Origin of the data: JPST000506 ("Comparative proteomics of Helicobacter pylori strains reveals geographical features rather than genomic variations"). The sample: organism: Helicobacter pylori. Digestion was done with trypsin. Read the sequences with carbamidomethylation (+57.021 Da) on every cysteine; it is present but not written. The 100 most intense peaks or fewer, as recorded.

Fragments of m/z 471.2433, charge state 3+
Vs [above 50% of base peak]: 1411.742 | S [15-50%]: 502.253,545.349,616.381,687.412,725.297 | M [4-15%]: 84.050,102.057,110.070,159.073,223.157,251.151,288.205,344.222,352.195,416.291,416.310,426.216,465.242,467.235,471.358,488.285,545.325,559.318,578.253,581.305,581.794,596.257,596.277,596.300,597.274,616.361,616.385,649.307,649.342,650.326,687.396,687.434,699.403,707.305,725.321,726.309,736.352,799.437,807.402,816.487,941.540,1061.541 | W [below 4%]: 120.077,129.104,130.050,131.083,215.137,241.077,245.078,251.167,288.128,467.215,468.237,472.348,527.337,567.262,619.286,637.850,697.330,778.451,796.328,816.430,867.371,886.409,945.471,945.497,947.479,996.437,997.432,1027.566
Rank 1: HLTN(+0.98)EEAAEIRK
Probability correct: 0.98
Modifications: deamidation on N4
Elemental formula: C59H98N18O22
Mass error: -1.6 ppm
Share of listed intensity explained: 28%
Observed mass: 1410.708 Da
Order taken from the database: H1-L2, I10-K12
Assignments: 416.291 y3, 545.349 y4, 616.381 y5, 687.412 y6, 945.497 y8, 251.151 b2, 352.195 b3, 467.235 b4, 596.277 b5, 725.321 b6, 867.371 b8, 996.437 b9, 129.104 y1-H2O, 527.337 y4-H2O, 799.437 y7-NH3, 578.253 b5-H2O, 707.305 b6-H2O, 223.157 a2, 465.242 prec-H2O+++, 110.070 imm H